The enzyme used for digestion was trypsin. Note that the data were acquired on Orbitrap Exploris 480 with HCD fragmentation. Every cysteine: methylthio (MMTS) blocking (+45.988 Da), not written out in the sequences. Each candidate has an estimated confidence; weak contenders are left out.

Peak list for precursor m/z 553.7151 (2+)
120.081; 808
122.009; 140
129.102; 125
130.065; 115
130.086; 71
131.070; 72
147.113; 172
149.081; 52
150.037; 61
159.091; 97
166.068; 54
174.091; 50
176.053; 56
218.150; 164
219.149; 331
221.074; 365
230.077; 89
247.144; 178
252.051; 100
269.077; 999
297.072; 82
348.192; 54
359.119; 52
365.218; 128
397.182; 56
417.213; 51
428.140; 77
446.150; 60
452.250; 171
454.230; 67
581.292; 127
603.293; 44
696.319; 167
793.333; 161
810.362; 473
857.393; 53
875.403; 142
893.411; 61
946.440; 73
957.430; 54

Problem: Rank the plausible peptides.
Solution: CFNDESFAK, 99%

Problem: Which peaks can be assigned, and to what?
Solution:
120.081	immonium F
122.009	a1
129.102	y1-H2O
130.086	y1-NH3
147.113	y1
218.150	y2
230.077	int(ND)
269.077	a2
297.072	b2
348.192	y3-NH3
359.119	int(NDE)
365.218	y3
446.150	int(NDES)
452.250	y4
581.292	y5
696.319	y6
793.333	y7-NH3
810.362	y7
957.430	y8

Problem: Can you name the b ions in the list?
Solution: b2.

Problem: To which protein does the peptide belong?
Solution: D-3-phosphoglycerate dehydrogenase (AXG93_1333s1150, A0A176WQX5), residues 299 to 307.